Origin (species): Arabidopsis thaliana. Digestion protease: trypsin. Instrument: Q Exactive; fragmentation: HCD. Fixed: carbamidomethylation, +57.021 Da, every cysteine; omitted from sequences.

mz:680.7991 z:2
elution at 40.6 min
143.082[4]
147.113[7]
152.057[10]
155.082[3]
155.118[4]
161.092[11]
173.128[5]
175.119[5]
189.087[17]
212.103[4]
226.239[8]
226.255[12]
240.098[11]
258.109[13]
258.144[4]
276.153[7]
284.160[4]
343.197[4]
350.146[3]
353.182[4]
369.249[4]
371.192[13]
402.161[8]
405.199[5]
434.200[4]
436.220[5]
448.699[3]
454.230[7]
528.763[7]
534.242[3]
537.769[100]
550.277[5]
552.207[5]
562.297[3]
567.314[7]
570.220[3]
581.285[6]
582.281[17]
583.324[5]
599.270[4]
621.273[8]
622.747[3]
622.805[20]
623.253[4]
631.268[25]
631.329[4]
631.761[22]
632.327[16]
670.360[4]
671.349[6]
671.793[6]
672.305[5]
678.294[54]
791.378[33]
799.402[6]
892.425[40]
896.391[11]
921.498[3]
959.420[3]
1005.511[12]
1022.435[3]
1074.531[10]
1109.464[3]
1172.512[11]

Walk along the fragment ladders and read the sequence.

The precursor appears at m/z 680.7991 with charge 2+; its neutral mass is 1359.584 Da.

For the y series, read from the C-terminus and start from water plus a proton (19.018):
y1 147.113: +128.095 = K
y2 276.153: +129.040 = E
y3 405.199: +129.046 = E
y4 534.242: +129.043 = E
y5 621.273: +87.031 = S
y6 678.294: +57.021 = G
y7 791.378: +113.084 = L/I
y8 892.425: +101.047 = T
y9 1005.511: +113.086 = L/I
y10 1172.512: +167.001 = S(+79.97)
Subtracting the last y ion from MH+: 188.08 = perhaps G + M, or S + T (order unknown)

b ladder as read from the N-terminus, with a proton (1.007) as the base:
b2 189.087: +188.080 = perhaps G + M, or S + T (order unknown)
b 570.220: +381.133 = a gap, not read here

So far the sequence reads [188.080]S(ph)LTLGSEEEK, with masses in place of the unread parts. L = Leu or Ile.

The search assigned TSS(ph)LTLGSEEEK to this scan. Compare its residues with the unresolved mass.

188.080 Da is TS, whose residues add up to 188.080.
Whole peptide: calculated 1359.581 Da, measured 1359.584.

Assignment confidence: secure, 99%
Identified fragments: 147.113 y1, 161.092 a2, 189.087 b2, 258.109 b3-H3PO4, 258.144 y2-H2O, 276.153 y2, 371.192 b4-H3PO4, 405.199 y3, 534.242 y4, 537.769 y10-H3PO4 2+, 552.207 b5-H2O, 570.220 b5, 581.285 y11-H3PO4 2+, 621.273 y5, 671.793 precursor-H2O 2+, 678.294 y6, 791.378 y7, 892.425 y8, 1005.511 y9, 1074.531 y10-H3PO4, 1172.512 y10